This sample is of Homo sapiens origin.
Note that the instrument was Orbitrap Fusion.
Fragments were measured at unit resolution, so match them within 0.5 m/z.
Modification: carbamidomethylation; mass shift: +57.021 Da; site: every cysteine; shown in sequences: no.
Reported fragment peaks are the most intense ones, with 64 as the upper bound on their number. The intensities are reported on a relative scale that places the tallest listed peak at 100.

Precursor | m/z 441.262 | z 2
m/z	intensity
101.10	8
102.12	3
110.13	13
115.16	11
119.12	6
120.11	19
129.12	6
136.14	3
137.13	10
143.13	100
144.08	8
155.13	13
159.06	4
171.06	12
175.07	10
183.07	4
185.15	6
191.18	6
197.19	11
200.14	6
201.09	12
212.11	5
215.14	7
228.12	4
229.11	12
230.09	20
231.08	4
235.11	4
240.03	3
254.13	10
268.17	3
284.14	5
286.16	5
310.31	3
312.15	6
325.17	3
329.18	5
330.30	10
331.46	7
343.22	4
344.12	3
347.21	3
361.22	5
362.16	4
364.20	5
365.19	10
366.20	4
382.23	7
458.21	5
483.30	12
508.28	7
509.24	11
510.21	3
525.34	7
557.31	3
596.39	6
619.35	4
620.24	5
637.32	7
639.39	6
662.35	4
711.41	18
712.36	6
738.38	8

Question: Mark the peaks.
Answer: a2 143.13 | y6 711.41 | y1 155.13 | y4 483.30 | b2 171.06 | y1-H2O 137.13 | y2 254.13 | y3-NH3 365.19 | y3 382.23 | y6 isotope 712.36 | y5 596.39 | y3-H2O 364.20 | b3 286.16 | b3-H2O 268.17

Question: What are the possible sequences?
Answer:
1. GIDLTQVK[+8.0142] [99%]

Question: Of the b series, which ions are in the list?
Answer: b2 and b3.

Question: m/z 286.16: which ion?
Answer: The peak at m/z 286.16 is b3: the first 3 residues (GID), charge 1+.

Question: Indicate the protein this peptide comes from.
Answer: Dihydrolipoyllysine-residue acetyltransferase component of pyruvate dehydrogenase complex, mitochondrial (DLAT, P10515), residues 369 to 376.

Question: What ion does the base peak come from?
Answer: The signal at m/z 143.13 corresponds to a2, namely the first 2 residues (GI), charge 1+, minus CO.